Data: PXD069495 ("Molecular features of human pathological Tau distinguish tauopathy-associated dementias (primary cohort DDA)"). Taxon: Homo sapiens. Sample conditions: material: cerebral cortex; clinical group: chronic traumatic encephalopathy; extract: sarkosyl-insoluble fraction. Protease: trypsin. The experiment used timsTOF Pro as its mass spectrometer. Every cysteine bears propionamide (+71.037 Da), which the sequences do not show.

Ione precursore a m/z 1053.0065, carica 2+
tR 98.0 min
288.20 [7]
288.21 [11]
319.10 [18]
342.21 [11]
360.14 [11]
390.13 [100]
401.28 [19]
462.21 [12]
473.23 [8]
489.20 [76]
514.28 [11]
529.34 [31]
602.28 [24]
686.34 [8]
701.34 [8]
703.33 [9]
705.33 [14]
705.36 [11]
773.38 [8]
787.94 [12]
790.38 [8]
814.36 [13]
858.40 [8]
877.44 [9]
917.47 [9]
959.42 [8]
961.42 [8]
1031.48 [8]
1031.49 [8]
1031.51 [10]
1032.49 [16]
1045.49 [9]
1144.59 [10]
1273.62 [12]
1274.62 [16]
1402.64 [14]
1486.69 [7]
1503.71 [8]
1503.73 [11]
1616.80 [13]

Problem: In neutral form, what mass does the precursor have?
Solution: Subtract 1.00728 from the m/z and multiply the result by 2: 2103.998 Da.

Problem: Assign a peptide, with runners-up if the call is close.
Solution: [Acetyl]-M[Oxidation]EAVLTEELDEEEQLLR, probability 99%

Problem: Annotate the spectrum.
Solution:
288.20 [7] y2
288.21 [11] unassigned
319.10 [18] b2
342.21 [11] unassigned
360.14 [11] unassigned
390.13 [100] b3
401.28 [19] y3
462.21 [12] unassigned
473.23 [8] unassigned
489.20 [76] b4
514.28 [11] unassigned
529.34 [31] y4
602.28 [24] b5
686.34 [8] unassigned
701.34 [8] unassigned
703.33 [9] b6
705.33 [14] unassigned
705.36 [11] unassigned
773.38 [8] unassigned
787.94 [12] unassigned
790.38 [8] unassigned
814.36 [13] b7-H2O
858.40 [8] unassigned
877.44 [9] unassigned
917.47 [9] unassigned
959.42 [8] unassigned
961.42 [8] b8
1031.48 [8] unassigned
1031.49 [8] y8
1031.51 [10] unassigned
1032.49 [16] unassigned
1045.49 [9] unassigned
1144.59 [10] y9
1273.62 [12] y10
1274.62 [16] y10 M+1
1402.64 [14] y11
1486.69 [7] y12-NH3
1503.71 [8] y12
1503.73 [11] unassigned
1616.80 [13] y13

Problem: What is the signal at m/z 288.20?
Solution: The signal at m/z 288.20 is annotated y2: the last 2 residues (LR), charge 1+.

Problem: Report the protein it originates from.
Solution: Deubiquitinase OTUD6B (OTUD6B, Q8N6M0), residues 1 to 17.

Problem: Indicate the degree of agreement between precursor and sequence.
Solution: m/z (calc) = 1053.0014; error = +4.9 ppm.

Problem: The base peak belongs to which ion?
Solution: The peak at m/z 390.13 is b3: the first 3 residues (MEA), charge 1+.